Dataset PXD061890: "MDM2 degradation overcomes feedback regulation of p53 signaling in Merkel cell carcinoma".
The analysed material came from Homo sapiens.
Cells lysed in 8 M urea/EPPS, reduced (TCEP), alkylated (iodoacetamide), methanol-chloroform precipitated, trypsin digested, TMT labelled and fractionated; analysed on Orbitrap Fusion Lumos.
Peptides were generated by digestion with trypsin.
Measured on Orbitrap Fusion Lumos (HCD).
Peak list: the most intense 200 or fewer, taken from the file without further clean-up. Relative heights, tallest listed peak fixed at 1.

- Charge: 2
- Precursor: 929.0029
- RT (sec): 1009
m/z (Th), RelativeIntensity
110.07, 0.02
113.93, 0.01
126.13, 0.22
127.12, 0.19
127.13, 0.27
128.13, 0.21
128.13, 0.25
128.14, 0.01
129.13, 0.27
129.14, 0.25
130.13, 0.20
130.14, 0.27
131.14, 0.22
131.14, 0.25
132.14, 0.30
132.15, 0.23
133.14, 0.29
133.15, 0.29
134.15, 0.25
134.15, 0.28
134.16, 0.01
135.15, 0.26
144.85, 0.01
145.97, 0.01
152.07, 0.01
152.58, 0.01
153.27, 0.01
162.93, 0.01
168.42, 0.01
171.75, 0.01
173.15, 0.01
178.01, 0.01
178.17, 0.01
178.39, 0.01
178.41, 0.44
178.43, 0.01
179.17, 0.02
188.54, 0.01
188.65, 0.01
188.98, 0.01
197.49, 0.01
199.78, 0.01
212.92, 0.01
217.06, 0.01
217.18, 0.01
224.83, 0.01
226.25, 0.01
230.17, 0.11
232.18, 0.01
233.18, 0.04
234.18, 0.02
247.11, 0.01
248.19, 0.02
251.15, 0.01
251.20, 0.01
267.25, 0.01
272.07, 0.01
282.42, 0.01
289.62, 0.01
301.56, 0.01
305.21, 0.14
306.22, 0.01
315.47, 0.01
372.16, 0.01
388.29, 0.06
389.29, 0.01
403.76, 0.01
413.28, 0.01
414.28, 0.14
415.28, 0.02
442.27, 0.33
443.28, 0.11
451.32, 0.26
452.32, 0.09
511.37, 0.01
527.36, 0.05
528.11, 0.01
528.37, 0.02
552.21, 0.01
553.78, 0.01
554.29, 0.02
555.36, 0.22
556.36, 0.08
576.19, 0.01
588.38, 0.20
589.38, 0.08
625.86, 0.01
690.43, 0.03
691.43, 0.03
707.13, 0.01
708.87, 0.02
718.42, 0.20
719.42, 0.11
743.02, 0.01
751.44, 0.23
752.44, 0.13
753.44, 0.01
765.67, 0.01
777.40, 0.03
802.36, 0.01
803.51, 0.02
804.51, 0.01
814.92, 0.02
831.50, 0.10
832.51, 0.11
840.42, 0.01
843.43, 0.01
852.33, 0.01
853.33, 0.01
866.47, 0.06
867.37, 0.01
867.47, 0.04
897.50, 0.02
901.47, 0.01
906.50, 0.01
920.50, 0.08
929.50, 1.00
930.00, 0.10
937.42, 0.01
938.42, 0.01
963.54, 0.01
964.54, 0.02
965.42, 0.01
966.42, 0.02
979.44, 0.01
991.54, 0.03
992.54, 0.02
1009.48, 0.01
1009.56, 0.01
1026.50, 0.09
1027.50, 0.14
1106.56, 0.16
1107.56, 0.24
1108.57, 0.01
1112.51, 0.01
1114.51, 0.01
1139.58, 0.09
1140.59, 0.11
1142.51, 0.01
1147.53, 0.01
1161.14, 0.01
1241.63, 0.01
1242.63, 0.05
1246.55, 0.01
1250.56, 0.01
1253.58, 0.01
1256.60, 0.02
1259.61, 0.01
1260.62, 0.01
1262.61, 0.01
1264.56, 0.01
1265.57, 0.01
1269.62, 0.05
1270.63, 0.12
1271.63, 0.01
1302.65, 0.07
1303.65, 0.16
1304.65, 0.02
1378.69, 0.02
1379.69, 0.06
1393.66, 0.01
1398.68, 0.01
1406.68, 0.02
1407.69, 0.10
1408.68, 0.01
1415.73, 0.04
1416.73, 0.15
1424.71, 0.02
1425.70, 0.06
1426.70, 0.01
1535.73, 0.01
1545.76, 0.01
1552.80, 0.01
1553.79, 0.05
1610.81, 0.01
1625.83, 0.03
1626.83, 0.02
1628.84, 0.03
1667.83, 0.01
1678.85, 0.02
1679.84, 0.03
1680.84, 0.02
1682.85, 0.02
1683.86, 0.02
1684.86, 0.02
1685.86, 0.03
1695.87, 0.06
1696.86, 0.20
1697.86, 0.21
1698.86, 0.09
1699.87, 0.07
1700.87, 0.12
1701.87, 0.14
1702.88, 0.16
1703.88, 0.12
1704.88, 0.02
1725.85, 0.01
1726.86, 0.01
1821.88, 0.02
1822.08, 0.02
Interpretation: [TMTpro]-HLYIC[Carbamidomethyl]DYHK[TMTpro]
ID confidence: very strong, 99%
Modifications: a TMTpro tag on the N-terminus, carbamidomethylation on C5 and a TMTpro tag on K9
Chemical formula: C73[13C]14H131N17[15N]4O21S
Theoretical neutral mass: 1855.9900 Da
Precursor error: +0.7 ppm
Intensity explained: 60%
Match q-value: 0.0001
Protein match: Histone deacetylase complex subunit SAP30 (SAP30, O75446)
Residues: 108-116
Order taken from the database: none
Annotated peaks:
| m/z | ion |
|---|---|
| 110.07 | imm H |
| 126.13 | reporter |
| 127.12 | reporter |
| 127.13 | reporter |
| 128.13 | reporter |
| 128.13 | reporter |
| 128.14 | reporter |
| 129.13 | reporter |
| 129.14 | reporter |
| 130.13 | reporter |
| 130.14 | reporter |
| 131.14 | reporter |
| 131.14 | reporter |
| 132.14 | reporter |
| 132.15 | reporter |
| 133.14 | reporter |
| 133.15 | reporter |
| 134.15 | reporter |
| 134.15 | reporter |
| 134.16 | reporter |
| 135.15 | reporter |
| 305.21 | cleaved tag |
| 306.22 | cleaved tag iso1 |
| 414.28 | a1 |
| 415.28 | a1 iso1 |
| 442.27 | b1 |
| 443.28 | b1 iso1 |
| 451.32 | y1 |
| 452.32 | y1 iso1 |
| 527.36 | a2 |
| 528.37 | a2 iso1 |
| 552.21 | int YIC[Carbamidomethyl]D |
| 553.78 | b6^2 |
| 554.29 | b6^2 iso1 |
| 555.36 | b2 |
| 556.36 | b2 iso1 |
| 576.19 | int C[Carbamidomethyl]DYH |
| 588.38 | y2 |
| 589.38 | y2 iso1 |
| 690.43 | a3 |
| 691.43 | a3 iso1 |
| 718.42 | b3 |
| 719.42 | b3 iso1 |
| 751.44 | y3 |
| 752.44 | y3 iso1 |
| 753.44 | y3 iso2 |
| 803.51 | a4 |
| 804.51 | a4 iso1 |
| 831.50 | b4 |
| 866.47 | y4 |
| 867.47 | y4 iso1 |
| 920.50 | prec-NH3^2 |
| 963.54 | a5 |
| 991.54 | b5 |
| 992.54 | b5 iso1 |
| 1009.48 | y5-NH3 |
| 1026.50 | y5 |
| 1106.56 | b6 |
| 1139.58 | y6 |
| 1140.59 | y6 iso1 |
| 1241.63 | a7 |
| 1269.62 | b7 |
| 1302.65 | y7 |
| 1378.69 | a8 |
| 1406.68 | b8 |
| 1415.73 | y8 |